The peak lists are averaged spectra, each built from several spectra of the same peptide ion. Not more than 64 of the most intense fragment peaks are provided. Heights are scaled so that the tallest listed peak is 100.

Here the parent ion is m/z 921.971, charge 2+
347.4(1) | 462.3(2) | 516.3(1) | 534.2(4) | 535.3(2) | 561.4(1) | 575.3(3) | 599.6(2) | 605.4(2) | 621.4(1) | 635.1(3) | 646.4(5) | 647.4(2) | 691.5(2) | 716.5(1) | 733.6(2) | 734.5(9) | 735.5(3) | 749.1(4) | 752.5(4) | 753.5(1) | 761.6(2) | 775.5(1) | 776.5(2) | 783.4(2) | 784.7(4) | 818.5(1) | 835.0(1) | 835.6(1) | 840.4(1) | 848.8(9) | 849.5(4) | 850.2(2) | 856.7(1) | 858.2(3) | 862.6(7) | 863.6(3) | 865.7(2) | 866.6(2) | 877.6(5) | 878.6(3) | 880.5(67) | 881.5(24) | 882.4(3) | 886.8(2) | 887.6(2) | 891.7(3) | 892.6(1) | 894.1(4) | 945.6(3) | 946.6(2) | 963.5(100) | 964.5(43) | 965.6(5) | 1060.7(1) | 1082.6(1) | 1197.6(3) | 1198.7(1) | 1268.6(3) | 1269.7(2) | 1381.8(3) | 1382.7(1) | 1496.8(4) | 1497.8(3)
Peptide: IRYQSLSDPHALDAEK (99%)
PTMs: none
Order not shown by the fragments: I1-D8, A14-E15
Matched peaks:
347.4(1) [unassigned] | 462.3(2) [y4] | 516.3(1) [unassigned] | 534.2(4) [unassigned] | 535.3(2) [unassigned] | 561.4(1) [unassigned] | 575.3(3) [y5] | 599.6(2) [unassigned] | 605.4(2) [unassigned] | 621.4(1) [unassigned] | 635.1(3) [unassigned] | 646.4(5) [y6] | 647.4(2) [y6+i] | 691.5(2) [unassigned] | 716.5(1) [unassigned] | 733.6(2) [unassigned] | 734.5(9) [unassigned] | 735.5(3) [unassigned] | 749.1(4) [unassigned] | 752.5(4) [unassigned] | 753.5(1) [unassigned] | 761.6(2) [unassigned] | 775.5(1) [unassigned] | 776.5(2) [unassigned] | 783.4(2) [y7] | 784.7(4) [unassigned] | 818.5(1) [unassigned] | 835.0(1) [unassigned] | 835.6(1) [unassigned] | 840.4(1) [unassigned] | 848.8(9) [b15²⁺] | 849.5(4) [unassigned] | 850.2(2) [unassigned] | 856.7(1) [unassigned] | 858.2(3) [unassigned] | 862.6(7) [y8-H2O] | 863.6(3) [y8-H2O+i] | 865.7(2) [unassigned] | 866.6(2) [unassigned] | 877.6(5) [unassigned] | 878.6(3) [unassigned] | 880.5(67) [y8] | 881.5(24) [y8+i] | 882.4(3) [unassigned] | 886.8(2) [unassigned] | 887.6(2) [unassigned] | 891.7(3) [unassigned] | 892.6(1) [unassigned] | 894.1(4) [unassigned] | 945.6(3) [b8-H2O] | 946.6(2) [unassigned] | 963.5(100) [b8] | 964.5(43) [b8+i] | 965.6(5) [unassigned] | 1060.7(1) [unassigned] | 1082.6(1) [unassigned] | 1197.6(3) [b10] | 1198.7(1) [b10+i] | 1268.6(3) [b11] | 1269.7(2) [b11+i] | 1381.8(3) [b12] | 1382.7(1) [b12+i] | 1496.8(4) [b13] | 1497.8(3) [b13+i]

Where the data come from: The sample material stems from Schizosaccharomyces pombe. Which fragmentation method? CID. Expect fragment mass errors of up to 0.5 m/z.